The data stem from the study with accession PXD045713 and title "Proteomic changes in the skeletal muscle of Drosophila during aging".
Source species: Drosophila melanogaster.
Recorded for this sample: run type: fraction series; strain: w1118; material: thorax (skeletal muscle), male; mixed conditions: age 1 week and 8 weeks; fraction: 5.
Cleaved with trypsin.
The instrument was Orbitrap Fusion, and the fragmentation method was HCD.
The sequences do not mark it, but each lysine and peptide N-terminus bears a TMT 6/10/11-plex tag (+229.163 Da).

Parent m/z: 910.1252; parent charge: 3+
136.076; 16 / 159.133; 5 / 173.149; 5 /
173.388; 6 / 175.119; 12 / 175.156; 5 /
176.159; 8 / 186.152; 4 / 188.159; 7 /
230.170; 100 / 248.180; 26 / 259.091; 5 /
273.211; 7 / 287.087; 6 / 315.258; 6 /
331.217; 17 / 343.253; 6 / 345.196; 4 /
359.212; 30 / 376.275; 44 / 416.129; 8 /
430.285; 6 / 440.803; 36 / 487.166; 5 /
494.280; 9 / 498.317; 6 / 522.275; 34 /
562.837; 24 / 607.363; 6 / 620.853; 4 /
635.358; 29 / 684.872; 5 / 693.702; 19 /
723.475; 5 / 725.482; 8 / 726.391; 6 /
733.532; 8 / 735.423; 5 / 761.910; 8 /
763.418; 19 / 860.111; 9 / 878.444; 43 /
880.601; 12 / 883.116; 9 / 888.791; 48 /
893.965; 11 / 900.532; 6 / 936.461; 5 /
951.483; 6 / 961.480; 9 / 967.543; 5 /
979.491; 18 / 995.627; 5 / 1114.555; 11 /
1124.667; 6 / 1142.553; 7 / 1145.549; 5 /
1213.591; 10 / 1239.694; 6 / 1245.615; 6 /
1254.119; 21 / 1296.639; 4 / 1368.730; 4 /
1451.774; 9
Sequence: EYLQDTYAM(+15.99)EDEDFKK (firm, 99%)
PTMs: oxidation on M9
Elemental formula: C113[13C]12H189N22[15N]3O40S
Precursor error: -0.7 ppm
Bonds covered: 15 of 15
Ions assigned:
376.28: y1
733.53: y2
880.60: y3
440.80: y3²⁺
995.63: y4
498.32: y4²⁺
1124.67: y5
562.84: y5²⁺
1239.69: y6
1368.73: y7
684.87: y7²⁺
359.21: b1
522.28: b2
635.36: b3
763.42: b4
878.44: b5
979.49: b6
1142.55: b7
1213.59: b8
1451.77: y8-CH4SO
961.48: b6-H2O
331.22: a1
494.28: a2
607.36: a3
735.42: a4
1114.56: a7
888.79: p-CH4SO³⁺
136.08: immonium Y
230.17: cleaved tag